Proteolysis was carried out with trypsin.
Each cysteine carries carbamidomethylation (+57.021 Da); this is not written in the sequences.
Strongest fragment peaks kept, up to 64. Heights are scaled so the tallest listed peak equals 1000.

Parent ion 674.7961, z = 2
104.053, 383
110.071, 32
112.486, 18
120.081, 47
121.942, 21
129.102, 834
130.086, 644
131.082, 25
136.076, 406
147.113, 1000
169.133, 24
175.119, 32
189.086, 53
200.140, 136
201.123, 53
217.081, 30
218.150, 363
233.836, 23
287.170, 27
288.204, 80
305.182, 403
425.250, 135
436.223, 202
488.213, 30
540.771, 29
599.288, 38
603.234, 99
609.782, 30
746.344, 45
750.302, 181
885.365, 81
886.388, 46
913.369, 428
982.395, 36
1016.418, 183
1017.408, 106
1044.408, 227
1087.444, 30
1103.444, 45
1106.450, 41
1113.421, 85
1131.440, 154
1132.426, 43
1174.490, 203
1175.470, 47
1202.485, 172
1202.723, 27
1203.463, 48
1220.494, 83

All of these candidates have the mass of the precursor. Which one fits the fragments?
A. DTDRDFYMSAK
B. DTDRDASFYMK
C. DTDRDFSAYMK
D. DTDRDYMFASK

A, which is DTDRDFYMSAK.

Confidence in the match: confident, 99%
Explained peaks:
m/z 104.053: Imm-M
m/z 120.081: Imm-F
m/z 129.102: y1-H2O
m/z 130.086: y1-NH3
m/z 136.076: Imm-Y
m/z 147.113: y1
m/z 189.086: a2
m/z 200.140: y2-H2O
m/z 201.123: y2-NH3
m/z 217.081: b2
m/z 218.150: y2
m/z 287.170: y3-H2O
m/z 305.182: y3
m/z 436.223: y4
m/z 488.213: b4
m/z 599.288: y5
m/z 603.234: b5
m/z 750.302: b6
m/z 913.369: b7
m/z 1016.418: a8
m/z 1044.408: b8
m/z 1103.444: a9
m/z 1113.421: b9-H2O
m/z 1131.440: b9
m/z 1174.490: a10
m/z 1202.485: b10